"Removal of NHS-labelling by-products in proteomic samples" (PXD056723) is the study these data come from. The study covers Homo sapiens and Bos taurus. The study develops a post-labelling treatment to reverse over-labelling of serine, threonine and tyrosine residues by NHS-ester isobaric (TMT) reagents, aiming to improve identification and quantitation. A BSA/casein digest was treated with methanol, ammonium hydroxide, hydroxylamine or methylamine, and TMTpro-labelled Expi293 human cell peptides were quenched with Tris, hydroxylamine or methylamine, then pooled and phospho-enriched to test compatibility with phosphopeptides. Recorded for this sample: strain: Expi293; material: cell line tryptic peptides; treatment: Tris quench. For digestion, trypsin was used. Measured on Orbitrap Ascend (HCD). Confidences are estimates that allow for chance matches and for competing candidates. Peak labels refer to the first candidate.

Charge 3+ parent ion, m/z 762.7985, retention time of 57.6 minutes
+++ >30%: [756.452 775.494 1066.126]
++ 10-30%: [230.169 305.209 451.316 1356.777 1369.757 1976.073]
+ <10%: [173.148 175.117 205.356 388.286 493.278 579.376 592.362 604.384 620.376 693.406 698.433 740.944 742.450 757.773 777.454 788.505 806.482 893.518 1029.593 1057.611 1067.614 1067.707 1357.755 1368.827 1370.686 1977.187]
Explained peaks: y1 = 451.316 | y2 = 579.376 | b3 = 592.362 | b4 = 693.406 | y7 2+ = 740.944 | b8 2+ = 756.452 | y4 = 775.494 | b5 = 806.482 | b6 = 893.518
Match: (tmtpro)-STVTLSWK(tmtpro)PVQK(tmtpro) - 99%
Modified residues: a TMTpro tag on the N-terminus, a TMTpro tag on K8 and a TMTpro tag on K12
Molecular formula: C87[13C]21H179N19[15N]6O27
Calculated mass: 2285.3929 Da
Error: -8.4 ppm
Share of listed intensity explained: 36%
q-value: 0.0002
Stretches of unproven order: S1-V3, W7-K8, P9-V10